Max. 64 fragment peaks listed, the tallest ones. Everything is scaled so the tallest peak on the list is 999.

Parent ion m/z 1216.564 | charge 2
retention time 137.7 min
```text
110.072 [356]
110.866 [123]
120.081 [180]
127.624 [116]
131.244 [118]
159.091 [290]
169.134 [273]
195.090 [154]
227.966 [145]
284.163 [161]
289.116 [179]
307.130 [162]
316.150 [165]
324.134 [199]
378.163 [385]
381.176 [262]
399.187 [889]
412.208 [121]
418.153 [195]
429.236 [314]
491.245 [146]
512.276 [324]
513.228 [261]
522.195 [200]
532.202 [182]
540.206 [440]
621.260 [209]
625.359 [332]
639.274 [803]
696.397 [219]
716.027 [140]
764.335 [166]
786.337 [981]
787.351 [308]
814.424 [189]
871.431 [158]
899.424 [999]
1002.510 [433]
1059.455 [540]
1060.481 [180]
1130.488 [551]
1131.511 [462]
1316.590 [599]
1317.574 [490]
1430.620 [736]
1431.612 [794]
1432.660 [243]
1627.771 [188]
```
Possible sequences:
* GHESEVFIC[Carbamidomethyl]AWNPVSDLLASGSG	0.99
Formula: C106H158N28O36S
Monoisotopic mass: 2431.1114 Da
Share of listed intensity explained: 76%
Backbone bonds with an ion: 14 of 22
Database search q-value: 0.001
Measured neutral mass: 2431.113 Da
Specificity: one end was not made by the enzyme
Stretches of unproven order: G1-H2, S4-E5, V14-L17, S20-G23
Fragment ions:
307.130	y(4)
378.163	y(5)
491.245	y(6)
1002.510	y(11)
195.090	b(2)
324.134	b(3)
540.206	b(5)
639.274	b(6)
786.337	b(7)
899.424	b(8)
1059.455	b(9)
1130.488	b(10)
1316.590	b(11)
1430.620	b(12)
764.335	b(13)++
289.116	y(4)-H2O
522.195	b(5)-H2O
621.260	b(6)-H2O
871.431	a(8)
284.163	int PVS
316.150	int SEV
399.187	int PVSD
418.153	int C[Carbamidomethyl]AW
429.236	int SDLL
512.276	int PVSDL
532.202	int C[Carbamidomethyl]AWN
625.359	int PVSDLL
110.072	H immonium
120.081	F immonium
159.091	W immonium
1431.612	b(12) 13C

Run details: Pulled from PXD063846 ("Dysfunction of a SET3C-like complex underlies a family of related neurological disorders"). This one is from Mus musculus. The study asks how neurodevelopmental disorder genes TBLR1, ANKRD11 and SETD5 assemble with the NCoR corepressor into a SET3C-like complex, and whether pathogenic missense mutations disrupt it. Tagged wild-type or mutant baits (TBLR1-mCherry in TBLR1-null Flp-In T-REx 293 cells, EGFP-ANKRD11, EGFP-SETD5) were immunoprecipitated in triplicate transfections and co-purifying proteins were identified by mass spectrometry. Recorded for this sample: strain: Flp-In T-REx 293; material: cells; genotype: TBLR1 knockout; treatment: bait: wild-type TBLR1-mCherry. The sample was digested using trypsin. Frag. method: HCD.